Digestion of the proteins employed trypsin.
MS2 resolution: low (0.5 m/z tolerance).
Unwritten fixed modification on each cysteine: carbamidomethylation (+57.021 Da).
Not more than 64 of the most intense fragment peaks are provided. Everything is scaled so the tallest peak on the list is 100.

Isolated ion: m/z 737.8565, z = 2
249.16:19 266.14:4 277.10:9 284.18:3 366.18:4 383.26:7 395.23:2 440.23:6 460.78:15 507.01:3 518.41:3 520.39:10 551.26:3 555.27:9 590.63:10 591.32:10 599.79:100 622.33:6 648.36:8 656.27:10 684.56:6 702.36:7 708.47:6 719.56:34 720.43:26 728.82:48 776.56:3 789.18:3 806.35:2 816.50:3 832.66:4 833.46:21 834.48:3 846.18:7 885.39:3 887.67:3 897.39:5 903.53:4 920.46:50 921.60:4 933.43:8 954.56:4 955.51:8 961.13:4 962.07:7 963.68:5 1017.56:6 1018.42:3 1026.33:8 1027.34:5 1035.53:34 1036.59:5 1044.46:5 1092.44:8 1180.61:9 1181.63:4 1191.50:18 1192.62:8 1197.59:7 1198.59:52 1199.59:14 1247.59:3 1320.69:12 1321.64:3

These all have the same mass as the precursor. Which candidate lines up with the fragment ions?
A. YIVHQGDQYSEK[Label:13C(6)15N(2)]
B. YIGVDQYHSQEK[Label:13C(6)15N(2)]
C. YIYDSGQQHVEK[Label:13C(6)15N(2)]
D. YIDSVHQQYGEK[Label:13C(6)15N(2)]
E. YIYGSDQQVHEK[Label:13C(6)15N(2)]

YIYDSGQQHVEK[Label:13C(6)15N(2)], choice C. Ion types: b and y; matched: 9 for A, 7 for B, 20 for C, 8 for D and 14 for E.

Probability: 99%
Annotated peaks: y10^2+ (599.79) | y10 (1198.59) | y8 (920.46) | prec-H2O^2+ (728.82) | y9 (1035.53) | y7 (833.46) | a2 (249.16) | b10 (1191.50) | y8^2+ (460.78) | y10 M+1 (1199.59) | b11 (1320.69) | y11^2+ (656.27) | y4 (520.39) | y10-H2O (1180.61) | b4 (555.27) | b2 (277.10) | b10 M+1 (1192.62) | b9 (1092.44) | y5 (648.36) | b8 (955.51) | y3 (383.26) | b3 (440.23) | y9-H2O (1017.56) | y9 M+1 (1036.59) | y8 M+1 (921.60) | y3-NH3 (366.18) | y8-NH3 (903.53) | y2-H2O (266.14) | y7-NH3 (816.50) | y2 (284.18) | y6 (776.56) | y7 M+1 (834.48) | b11 M+1 (1321.64) | y9^2+ (518.41)